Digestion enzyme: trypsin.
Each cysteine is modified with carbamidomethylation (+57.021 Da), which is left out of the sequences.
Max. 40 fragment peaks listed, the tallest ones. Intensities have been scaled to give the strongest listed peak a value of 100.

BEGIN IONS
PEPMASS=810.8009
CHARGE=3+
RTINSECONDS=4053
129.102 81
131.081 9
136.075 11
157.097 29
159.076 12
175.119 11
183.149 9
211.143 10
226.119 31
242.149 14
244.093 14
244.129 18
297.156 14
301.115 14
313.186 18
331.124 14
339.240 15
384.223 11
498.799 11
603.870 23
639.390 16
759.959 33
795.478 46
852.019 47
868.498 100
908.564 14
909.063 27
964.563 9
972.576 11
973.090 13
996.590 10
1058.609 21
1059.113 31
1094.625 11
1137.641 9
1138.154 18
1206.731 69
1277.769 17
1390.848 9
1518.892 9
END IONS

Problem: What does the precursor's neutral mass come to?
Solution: 2429.381 Da, from (m/z − 1.00728) × 3.

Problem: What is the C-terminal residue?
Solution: R, arginine.

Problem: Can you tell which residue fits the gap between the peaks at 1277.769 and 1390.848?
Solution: The distance between the peaks is 113.079, which fits the residue mass of leucine or isoleucine (L/I), 113.084.

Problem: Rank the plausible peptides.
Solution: GVSAGDQLIAGALAPIKPGNALQLR
Estimated probability: 99%

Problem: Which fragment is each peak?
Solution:
175.119: y1 +R
868.498: y8
996.590: y9 +K
498.799: y9++
1206.731: y11 +PI
603.870: y11++
1277.769: y12 +A
639.390: y12++
1390.848: y13 +L
759.959: y15++ +GA
795.478: y16++ +A
852.019: y17++ +I
908.564: y18++ +L
1058.609: y21++ +GDQ
1137.641: y23++ +SA
157.097: b2 +GV
244.129: b3 +S
226.119: b3-H2O
297.156: b4-H2O
129.102: a2
131.081: SA-CO internal
159.076: SA internal
183.149: PI-CO internal
211.143: PI internal
242.149: QL internal
244.093: DQ internal
301.115: GDQ internal
313.186: ALQ internal
331.124: SAGD internal
339.240: PIK internal
909.063: y18++ iso1
1059.113: y21++ iso1

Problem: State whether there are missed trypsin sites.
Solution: It has none.

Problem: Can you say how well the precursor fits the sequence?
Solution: Since the calculated m/z is 810.7991, the error works out to +2.2 ppm.

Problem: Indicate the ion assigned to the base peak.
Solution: m/z 868.498 represents y8, namely the last 8 residues (PGNALQLR), charge 1+.